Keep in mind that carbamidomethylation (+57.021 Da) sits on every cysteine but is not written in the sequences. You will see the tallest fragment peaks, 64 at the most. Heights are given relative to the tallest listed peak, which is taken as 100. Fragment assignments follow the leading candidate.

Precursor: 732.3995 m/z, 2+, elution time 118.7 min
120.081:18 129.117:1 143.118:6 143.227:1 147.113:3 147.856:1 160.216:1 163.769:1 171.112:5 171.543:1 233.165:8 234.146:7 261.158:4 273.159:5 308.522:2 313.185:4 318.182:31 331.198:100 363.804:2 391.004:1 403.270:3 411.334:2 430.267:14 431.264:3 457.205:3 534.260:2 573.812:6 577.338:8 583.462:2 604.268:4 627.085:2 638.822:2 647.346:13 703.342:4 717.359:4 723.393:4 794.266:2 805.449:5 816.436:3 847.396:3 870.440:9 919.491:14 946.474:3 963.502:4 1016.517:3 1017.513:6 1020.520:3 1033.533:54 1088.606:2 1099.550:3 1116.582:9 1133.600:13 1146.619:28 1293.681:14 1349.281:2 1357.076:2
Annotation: 147.113 y1+ +K | 234.146 y2+ +S | 331.198 y3+ +P | 430.267 y4+ +V | 577.338 y5+ +F | 805.449 y6+ +K[Succinyl] | 919.491 y7+ +N | 1033.533 y8+ +N | 1146.619 y9+ +I | 573.812 y9++ | 1293.681 y10+ +F | 647.346 y10++ | 171.112 b2+ +GL | 318.182 b3+ +F | 431.264 b4+ +I | 1133.600 b9+ | 313.185 y3-H2O+ | 870.440 b7-NH3+ | 1016.517 b8-H2O+ | 1017.513 b8-NH3+ | 1116.582 b9-NH3+ | 143.118 a2+ | 403.270 a4+ | 723.393 prec-H2O++ | 233.165 internal-LF-CO | 261.158 internal-LF | 457.205 internal-NNK[Succinyl] | 120.081 imm(F)
Match: GLFINNK[Succinyl]FVPSK (prob. 90%)
Theoretical neutral mass: 1462.7820 Da | Precursor error: +1.7 ppm | Explained intensity: 86% | Bond coverage: 10 of 11 | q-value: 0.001 | Organism: Saccharomyces cerevisiae | Neutral mass: 1462.784 Da | Stretches of unproven order: G1-L2

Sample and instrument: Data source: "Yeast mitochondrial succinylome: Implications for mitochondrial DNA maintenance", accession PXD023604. The sample comes from Saccharomyces cerevisiae. Sample details: material: mitochondria (mitoplasts); genotype: wild type; extract: anti-succinyllysine enrichment. Proteolytic enzyme: trypsin. Instrument used: LTQ Orbitrap Elite. Fragmentation used: HCD.